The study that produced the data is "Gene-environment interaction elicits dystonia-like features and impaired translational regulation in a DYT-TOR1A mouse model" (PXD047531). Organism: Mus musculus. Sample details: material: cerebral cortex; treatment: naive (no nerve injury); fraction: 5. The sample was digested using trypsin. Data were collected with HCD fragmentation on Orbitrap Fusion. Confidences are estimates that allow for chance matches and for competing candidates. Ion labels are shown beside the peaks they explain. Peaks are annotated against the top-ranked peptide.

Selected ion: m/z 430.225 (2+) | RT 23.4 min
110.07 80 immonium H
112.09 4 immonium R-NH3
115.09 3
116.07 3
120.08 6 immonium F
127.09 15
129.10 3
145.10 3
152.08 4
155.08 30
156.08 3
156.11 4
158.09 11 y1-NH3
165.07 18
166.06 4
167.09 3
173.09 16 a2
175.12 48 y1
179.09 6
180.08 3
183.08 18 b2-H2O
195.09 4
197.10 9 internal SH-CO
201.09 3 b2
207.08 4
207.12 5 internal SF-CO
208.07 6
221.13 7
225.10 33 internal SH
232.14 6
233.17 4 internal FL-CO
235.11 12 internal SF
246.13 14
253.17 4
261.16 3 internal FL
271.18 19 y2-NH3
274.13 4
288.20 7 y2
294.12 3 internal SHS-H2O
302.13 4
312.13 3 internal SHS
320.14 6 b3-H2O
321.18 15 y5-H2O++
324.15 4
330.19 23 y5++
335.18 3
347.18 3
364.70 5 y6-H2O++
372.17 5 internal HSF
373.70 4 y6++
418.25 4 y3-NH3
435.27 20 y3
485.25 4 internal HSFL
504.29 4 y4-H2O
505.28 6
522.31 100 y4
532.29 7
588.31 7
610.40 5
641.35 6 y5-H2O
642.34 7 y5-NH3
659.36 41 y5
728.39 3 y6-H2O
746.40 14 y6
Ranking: {"[Acetyl]-ASHSFLR": "90%"}
Modified residues: acetylation on the N-terminus; Chemical formula: C38H58N12O11; Share of listed intensity explained: 74%; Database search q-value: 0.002; From protein: Beta-soluble NSF attachment protein (Napb, P28663); Residues: 23-29; Protein's organism: Mus musculus; Neutral mass: 858.435 Da